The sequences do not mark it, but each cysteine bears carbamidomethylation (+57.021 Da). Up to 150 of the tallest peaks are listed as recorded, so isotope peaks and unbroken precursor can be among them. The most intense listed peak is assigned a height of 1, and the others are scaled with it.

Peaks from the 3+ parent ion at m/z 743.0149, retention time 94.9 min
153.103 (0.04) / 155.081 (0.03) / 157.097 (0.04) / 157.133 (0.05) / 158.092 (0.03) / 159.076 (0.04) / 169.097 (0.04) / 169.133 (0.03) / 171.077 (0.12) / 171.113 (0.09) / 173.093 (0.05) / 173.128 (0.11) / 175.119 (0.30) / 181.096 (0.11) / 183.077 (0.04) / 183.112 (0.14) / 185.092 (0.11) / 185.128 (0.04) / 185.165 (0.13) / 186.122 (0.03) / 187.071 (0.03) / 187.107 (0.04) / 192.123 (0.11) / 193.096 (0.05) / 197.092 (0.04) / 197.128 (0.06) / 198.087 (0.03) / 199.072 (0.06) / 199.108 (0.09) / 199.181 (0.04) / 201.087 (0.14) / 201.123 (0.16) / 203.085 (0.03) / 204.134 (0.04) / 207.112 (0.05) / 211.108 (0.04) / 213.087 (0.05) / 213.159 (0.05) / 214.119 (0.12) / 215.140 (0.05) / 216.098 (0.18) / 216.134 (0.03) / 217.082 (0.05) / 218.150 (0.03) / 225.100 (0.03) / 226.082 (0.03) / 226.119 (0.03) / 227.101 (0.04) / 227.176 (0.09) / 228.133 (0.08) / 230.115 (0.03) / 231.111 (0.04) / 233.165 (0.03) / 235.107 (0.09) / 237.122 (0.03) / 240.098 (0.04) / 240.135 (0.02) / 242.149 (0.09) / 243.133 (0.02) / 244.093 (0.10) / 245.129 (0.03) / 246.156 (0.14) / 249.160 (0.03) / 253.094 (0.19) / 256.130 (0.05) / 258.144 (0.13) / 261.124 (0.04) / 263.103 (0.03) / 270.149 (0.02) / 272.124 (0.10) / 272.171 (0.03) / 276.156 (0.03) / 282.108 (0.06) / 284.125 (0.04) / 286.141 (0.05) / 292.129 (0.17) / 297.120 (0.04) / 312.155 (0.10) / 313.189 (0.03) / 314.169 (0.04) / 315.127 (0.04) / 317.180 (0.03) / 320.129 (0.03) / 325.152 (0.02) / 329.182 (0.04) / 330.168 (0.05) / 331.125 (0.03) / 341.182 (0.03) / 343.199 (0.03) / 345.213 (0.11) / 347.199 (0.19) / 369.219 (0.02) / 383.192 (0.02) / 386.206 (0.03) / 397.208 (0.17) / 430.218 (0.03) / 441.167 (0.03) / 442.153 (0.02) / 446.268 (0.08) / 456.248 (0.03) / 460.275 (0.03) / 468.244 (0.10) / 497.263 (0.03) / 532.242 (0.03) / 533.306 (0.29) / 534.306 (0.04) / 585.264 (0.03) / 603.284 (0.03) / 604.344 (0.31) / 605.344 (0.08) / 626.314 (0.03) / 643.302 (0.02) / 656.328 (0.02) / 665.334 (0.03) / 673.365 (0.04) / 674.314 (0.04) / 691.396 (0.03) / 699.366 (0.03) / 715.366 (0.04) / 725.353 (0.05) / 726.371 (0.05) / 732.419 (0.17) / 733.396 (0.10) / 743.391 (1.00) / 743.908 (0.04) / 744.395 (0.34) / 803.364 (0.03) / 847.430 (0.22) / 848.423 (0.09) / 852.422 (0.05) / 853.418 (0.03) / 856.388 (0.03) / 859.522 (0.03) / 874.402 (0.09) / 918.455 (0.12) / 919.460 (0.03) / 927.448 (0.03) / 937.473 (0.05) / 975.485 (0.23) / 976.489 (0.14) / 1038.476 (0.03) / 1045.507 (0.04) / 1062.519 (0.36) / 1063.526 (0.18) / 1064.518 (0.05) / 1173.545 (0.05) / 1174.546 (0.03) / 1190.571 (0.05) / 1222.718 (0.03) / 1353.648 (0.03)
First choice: LSEMAAEAAYQSGADQASVTAR (confidence 99%)
Elemental formula: C91H147N27O36S | Neutral mass: 2226.023 Da
Annotated peaks:
1062.519 → y11
604.344 → y6
175.119 → y1
533.306 → y5
975.485 → y10
847.430 → y8
347.199 → y3
216.098 → int(SGA)
1063.526 → y11+i
201.123 → b2
246.156 → y2
183.112 → b2-H2O
976.489 → y10+i
258.144 → int(ASV)
918.455 → y9
173.128 → a2
244.093 → int(GAD)
272.124 → int(AAE)
312.155 → b3-H2O
874.402 → b9
446.268 → y4
605.344 → y6+i
330.168 → b3
1173.545 → y12-NH3
1190.571 → y12
534.306 → y5+i
715.366 → y7-NH3
1045.507 → y11-NH3
919.460 → y9+i
158.092 → y1-NH3
198.087 → int(SGA-H2O)
856.388 → b9-H2O
1174.546 → y12-NH3+i
803.364 → b8
585.264 → b6-H2O
331.125 → int(SGAD)
532.242 → b5
1353.648 → y13
386.206 → int(QASV)
603.284 → b6
240.135 → int(ASV-H2O)

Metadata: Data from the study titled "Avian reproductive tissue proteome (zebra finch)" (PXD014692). Sample organism: Taeniopygia guttata. Experimental condition: run type: fraction series; extract: RIPA buffer protein extract, SDS-PAGE in-gel tryptic digest. For digestion, trypsin was used. Peptides were fragmented with HCD and the spectra were recorded on Q Exactive.